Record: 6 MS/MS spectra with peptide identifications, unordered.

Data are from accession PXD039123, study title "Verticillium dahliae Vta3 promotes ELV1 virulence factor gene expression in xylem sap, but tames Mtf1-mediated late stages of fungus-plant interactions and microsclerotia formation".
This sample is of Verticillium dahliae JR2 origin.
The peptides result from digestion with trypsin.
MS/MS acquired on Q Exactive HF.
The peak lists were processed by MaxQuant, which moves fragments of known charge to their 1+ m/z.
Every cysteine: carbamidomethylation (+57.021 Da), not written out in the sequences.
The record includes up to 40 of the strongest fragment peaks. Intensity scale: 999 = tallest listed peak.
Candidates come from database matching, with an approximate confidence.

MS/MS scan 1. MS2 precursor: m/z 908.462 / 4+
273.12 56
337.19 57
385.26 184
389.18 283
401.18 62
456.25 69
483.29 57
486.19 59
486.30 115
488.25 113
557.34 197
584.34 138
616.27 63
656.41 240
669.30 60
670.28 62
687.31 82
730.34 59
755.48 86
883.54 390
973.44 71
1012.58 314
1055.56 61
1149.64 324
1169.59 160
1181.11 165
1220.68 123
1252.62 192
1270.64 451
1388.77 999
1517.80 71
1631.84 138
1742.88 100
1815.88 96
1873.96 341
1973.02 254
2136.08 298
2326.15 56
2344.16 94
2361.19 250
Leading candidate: SQGQNTAKPASVTPQYVNQNEPAAHEGAVVATPIR (0.99)
Ion assignments: {"273.12": "b3", "385.26": "y3", "389.18": "int(PQY)", "401.18": "b4", "456.25": "int(PASVT)", "486.19": "int(NQNE)", "486.30": "y4", "488.25": "int(PQYV)", "557.34": "y5", "616.27": "b6", "656.41": "y6", "669.30": "b7-H2O", "670.28": "b7-NH3", "687.31": "b7", "755.48": "y7", "883.54": "y9", "1012.58": "y10", "1149.64": "y11", "1169.59": "b12", "1181.11": "y22++", "1220.68": "y12", "1252.62": "b13-H2O", "1270.64": "b13", "1388.77": "y14", "1517.80": "y15", "1631.84": "y16", "1742.88": "y17-NH3", "1873.96": "y18", "1973.02": "y19", "2136.08": "y20", "2344.16": "y22-NH3", "2361.19": "y22"}

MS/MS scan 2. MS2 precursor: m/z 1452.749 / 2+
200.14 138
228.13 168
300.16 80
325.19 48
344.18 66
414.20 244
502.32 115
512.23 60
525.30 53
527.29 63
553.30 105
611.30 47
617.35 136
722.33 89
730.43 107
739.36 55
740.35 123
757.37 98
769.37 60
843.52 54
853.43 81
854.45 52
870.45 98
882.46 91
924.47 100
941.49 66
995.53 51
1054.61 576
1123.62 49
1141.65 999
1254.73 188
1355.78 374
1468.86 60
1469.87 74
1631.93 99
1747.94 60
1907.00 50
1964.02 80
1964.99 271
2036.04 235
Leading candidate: NIGEITELAGCDYLTISPNLLDELLK (0.99)
Ion assignments: {"200.14": "a2", "228.13": "b2", "300.16": "int(IGE)", "325.19": "int(PNL)", "344.18": "int(EIT)", "414.20": "b4", "502.32": "y4", "527.29": "b5", "553.30": "int(PNLLD)", "611.30": "b6-NH3", "617.35": "y5", "730.43": "y6", "739.36": "b7-H2O", "740.35": "b7-NH3", "757.37": "b7", "843.52": "y7", "853.43": "b8-NH3", "870.45": "b8", "924.47": "b9-NH3", "941.49": "b9", "1054.61": "y9", "1141.65": "y10", "1254.73": "y11", "1355.78": "y12", "1468.86": "y13", "1469.87": "y13 iso1", "1631.93": "y14", "1907.00": "y16", "1964.02": "y17"}

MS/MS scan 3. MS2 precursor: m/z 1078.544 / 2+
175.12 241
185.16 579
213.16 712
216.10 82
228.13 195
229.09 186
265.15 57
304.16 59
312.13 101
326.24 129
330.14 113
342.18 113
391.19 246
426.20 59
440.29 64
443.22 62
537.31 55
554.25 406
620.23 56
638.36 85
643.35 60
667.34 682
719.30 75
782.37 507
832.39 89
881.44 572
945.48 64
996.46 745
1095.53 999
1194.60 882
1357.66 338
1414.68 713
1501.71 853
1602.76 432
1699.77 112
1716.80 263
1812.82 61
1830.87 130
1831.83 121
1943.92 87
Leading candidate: VIINNTSGYVVDVDIYSER (0.99)
Ion assignments: {"175.12": "y1", "185.16": "a2", "213.16": "b2", "216.10": "int(NT)", "228.13": "int(IN)", "229.09": "int(NN)", "304.16": "y2", "312.13": "int(NNT-H2O)", "326.24": "b3", "330.14": "int(NNT)", "342.18": "int(INN)", "391.19": "y3", "440.29": "b4", "443.22": "int(INNT)", "537.31": "b5-NH3", "554.25": "y4", "638.36": "b6-NH3", "667.34": "y5", "782.37": "y6", "881.44": "y7", "996.46": "y8", "1095.53": "y9", "1194.60": "y10", "1357.66": "y11", "1414.68": "y12", "1501.71": "y13", "1602.76": "y14", "1699.77": "y15-NH3", "1716.80": "y15", "1943.92": "y17"}

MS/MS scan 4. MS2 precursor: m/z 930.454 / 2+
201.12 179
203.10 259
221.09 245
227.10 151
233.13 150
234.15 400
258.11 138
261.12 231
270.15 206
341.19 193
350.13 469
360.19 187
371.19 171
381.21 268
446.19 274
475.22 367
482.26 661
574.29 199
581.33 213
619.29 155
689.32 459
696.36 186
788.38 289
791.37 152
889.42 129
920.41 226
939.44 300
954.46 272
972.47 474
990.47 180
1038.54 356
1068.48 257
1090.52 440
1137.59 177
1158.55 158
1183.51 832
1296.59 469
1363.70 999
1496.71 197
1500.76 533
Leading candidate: YGEFPEVTNWTFLTR (0.90)
Ion assignments: {"221.09": "b2", "350.13": "b3", "1038.54": "y8", "1137.59": "y9", "1363.70": "y11"}

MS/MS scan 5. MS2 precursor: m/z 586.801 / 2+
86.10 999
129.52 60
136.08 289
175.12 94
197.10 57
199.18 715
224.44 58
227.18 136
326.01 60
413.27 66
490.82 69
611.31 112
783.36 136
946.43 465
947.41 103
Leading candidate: IIYGDSVSYR (0.90)
Ion assignments: {"86.10": "imm(L/I)", "136.08": "imm(Y)", "175.12": "y1", "199.18": "a2", "227.18": "b2", "783.36": "y7", "946.43": "y8"}

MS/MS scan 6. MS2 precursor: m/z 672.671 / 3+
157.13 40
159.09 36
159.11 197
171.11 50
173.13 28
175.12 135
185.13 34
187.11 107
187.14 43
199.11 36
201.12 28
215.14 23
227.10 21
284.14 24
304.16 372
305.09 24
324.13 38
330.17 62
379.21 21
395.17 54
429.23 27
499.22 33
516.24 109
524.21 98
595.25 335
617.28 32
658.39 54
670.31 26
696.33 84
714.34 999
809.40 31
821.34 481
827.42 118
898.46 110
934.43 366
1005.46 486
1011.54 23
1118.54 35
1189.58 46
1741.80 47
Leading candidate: (ac)-GSHAEAPELALAIPTPDER (0.99)
Ion assignments: {"157.13": "int(LA-CO)", "171.11": "int(PT-CO)", "175.12": "y1", "185.13": "int(LA)", "199.11": "int(PT)", "227.10": "int(PE)", "304.16": "y2", "324.13": "b3", "395.17": "b4", "499.22": "y4-NH3", "516.24": "y4", "524.21": "b5", "595.25": "b6", "617.28": "y5", "696.33": "y6-H2O", "714.34": "y6", "821.34": "b8", "827.42": "y7", "898.46": "y8", "934.43": "b9", "1005.46": "b10", "1011.54": "y9", "1118.54": "b11", "1189.58": "b12"}